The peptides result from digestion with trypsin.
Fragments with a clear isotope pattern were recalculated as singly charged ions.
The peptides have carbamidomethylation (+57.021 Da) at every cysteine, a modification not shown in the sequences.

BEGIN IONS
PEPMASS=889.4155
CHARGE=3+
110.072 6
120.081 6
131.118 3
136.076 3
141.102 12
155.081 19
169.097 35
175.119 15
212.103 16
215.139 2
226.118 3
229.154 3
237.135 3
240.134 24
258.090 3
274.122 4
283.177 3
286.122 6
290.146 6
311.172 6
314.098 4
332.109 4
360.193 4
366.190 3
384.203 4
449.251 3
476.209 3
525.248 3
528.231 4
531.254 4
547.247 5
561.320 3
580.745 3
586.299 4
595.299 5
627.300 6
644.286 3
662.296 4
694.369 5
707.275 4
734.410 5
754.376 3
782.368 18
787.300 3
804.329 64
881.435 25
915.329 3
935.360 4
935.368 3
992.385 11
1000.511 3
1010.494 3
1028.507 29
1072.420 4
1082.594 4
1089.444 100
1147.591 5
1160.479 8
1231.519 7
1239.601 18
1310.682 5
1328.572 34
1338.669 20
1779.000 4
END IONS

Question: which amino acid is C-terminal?
R, arginine.

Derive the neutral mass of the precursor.
It is 2665.225 Da, since (m/z − 1.00728) × 3 gives that value.

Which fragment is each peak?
{"imm(H)": 110.072, "imm(F)": 120.081, "internal PA-CO": 141.102, "internal PG": 155.081, "internal PA": 169.097, "y1": 175.119, "internal PN": 212.103, "internal LT": 215.139, "internal APG": 226.118, "internal VH": 237.135, "internal PAA": 240.134, "internal PC": 258.090, "internal PGM": 286.122, "y2": 290.146, "internal PNV": 311.172, "b3-H2O": 314.098, "b3": 332.109, "internal HVF": 384.203, "y4": 476.209, "internal PAAPGM": 525.248, "b5-H2O": 528.231, "y5": 547.247, "y11^2": 580.745, "b6-H2O": 627.300, "y6": 707.275, "a7": 754.376, "b7": 782.368, "y7-NH3": 787.300, "y7": 804.329, "b8": 881.435, "y8": 935.368, "y9": 992.385, "a9": 1000.511, "b9-H2O": 1010.494, "b9": 1028.507, "y10-NH3": 1072.420, "y10": 1089.444, "y11": 1160.479, "y12": 1231.519, "b11": 1239.601, "y13": 1328.572, "b12": 1338.669}

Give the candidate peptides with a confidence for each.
{"DSELTVHVFPNVPAAPGMPCAGEDR": 0.99}

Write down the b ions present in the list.
b3, b7, b8, b9, b11 and b12.

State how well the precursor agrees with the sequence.
Since the calculated m/z is 889.4161, the error works out to -0.7 ppm.

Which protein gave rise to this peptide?
Protein kinase C (LOC118271914, A0A9R0EUA5, Spodoptera frugiperda), residues 88 to 112; it is shared, with other genes numbering 1.

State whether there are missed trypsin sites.
None present.